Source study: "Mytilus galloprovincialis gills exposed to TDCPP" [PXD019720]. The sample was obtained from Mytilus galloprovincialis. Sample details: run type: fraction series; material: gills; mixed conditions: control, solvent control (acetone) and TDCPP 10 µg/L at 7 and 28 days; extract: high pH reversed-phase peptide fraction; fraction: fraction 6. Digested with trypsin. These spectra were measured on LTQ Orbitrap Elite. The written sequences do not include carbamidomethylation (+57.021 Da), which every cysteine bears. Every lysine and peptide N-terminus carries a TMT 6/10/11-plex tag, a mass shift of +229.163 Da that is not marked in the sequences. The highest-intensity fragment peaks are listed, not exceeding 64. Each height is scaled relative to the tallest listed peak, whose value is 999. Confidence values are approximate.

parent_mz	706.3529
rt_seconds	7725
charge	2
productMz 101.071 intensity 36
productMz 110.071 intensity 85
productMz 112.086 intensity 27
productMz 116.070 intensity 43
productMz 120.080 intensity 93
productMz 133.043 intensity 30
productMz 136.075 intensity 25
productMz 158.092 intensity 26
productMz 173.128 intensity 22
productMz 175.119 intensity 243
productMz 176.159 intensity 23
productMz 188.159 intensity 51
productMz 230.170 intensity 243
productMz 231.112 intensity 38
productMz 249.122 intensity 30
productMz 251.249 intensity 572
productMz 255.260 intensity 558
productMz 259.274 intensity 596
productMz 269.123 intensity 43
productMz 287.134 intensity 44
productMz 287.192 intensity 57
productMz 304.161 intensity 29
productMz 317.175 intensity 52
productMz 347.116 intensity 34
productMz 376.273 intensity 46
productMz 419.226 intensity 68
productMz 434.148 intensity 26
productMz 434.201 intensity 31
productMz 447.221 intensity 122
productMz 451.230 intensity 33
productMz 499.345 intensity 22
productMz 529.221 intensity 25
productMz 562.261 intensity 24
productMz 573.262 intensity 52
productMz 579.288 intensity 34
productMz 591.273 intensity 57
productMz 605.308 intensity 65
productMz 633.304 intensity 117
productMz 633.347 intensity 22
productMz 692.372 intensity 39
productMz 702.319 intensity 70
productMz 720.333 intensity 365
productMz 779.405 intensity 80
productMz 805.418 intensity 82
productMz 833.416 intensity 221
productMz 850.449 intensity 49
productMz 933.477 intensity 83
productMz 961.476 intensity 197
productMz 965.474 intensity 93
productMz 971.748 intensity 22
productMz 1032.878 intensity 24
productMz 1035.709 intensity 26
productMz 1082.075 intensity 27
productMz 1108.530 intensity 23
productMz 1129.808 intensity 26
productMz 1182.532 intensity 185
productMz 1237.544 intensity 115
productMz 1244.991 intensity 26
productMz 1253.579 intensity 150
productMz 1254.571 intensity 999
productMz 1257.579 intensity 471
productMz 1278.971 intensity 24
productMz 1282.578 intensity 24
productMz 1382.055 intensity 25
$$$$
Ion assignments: 101.071 -> Q immonium, 112.086 -> R-NH3 immonium, 120.080 -> F immonium, 133.043 -> C(cam) immonium, 158.092 -> y_1-NH3, 175.119 -> y_1, 230.170 -> intact tag, 287.134 -> y_2-NH3, 287.192 -> b_1, 304.161 -> y_2, 419.226 -> a_2, 434.148 -> int CWS, 434.201 -> y_3-NH3, 447.221 -> b_2, 451.230 -> y_3, 562.261 -> y_4-NH3, 579.288 -> y_4, 605.308 -> a_3, 633.304 -> b_3, 692.372 -> y_5, 702.319 -> b_4-H2O, 720.333 -> b_4, 779.405 -> y_6, 805.418 -> a_5, 833.416 -> b_5, 933.477 -> a_6, 961.476 -> b_6, 965.474 -> y_7
Proposed sequence: GCWSLQFER [99%]
Chemical formula: C60[13C]4H95N16[15N]O17S
Error: -0.3 ppm
Backbone bonds with an ion: 8 of 8
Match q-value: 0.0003
From protein: Radial spoke head protein 9 homolog (MGAL_10B012726, A0A8B6GLW0)
Species: Mytilus galloprovincialis
Measured neutral mass: 1410.691 Da
Order taken from the database: none